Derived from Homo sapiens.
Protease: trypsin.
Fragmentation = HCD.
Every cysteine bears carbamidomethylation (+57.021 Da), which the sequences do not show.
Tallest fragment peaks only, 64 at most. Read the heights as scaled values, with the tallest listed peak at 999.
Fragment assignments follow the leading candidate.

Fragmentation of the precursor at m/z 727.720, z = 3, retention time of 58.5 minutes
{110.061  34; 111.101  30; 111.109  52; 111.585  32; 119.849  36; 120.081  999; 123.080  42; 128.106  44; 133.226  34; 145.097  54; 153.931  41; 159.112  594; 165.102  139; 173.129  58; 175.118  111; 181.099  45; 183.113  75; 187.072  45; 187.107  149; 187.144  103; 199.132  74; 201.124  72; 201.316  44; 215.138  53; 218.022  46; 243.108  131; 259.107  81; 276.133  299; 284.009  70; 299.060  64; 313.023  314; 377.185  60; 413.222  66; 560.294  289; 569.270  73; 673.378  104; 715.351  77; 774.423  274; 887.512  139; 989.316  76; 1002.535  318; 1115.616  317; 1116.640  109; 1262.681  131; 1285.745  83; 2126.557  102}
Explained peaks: 175.118 [y1], 413.222 [y3], 560.294 [y4], 673.378 [y5], 774.423 [y6], 887.512 [y7], 1002.535 [y8], 1115.616 [y9], 1262.681 [y10], 187.107 [b2], 159.112 [a2], 187.144 [internal TI-28], 215.138 [internal TI], 243.108 [internal NQ], 276.133 [internal FQ], 120.081 [immonium F]
ID: SVFQTINQFLDLTLFTHR picked at isotope +1 (highly likely, 90%)
Calculated monoisotopic mass: 2179.1426 Da
Bonds covered: 10 of 17
Protein: Monocarboxylate transporter 1 (SLC16A1, P53985)
Position in protein: 244-261
Protein's organism: Homo sapiens
Neutral mass: 2180.138 Da (M+1 peak)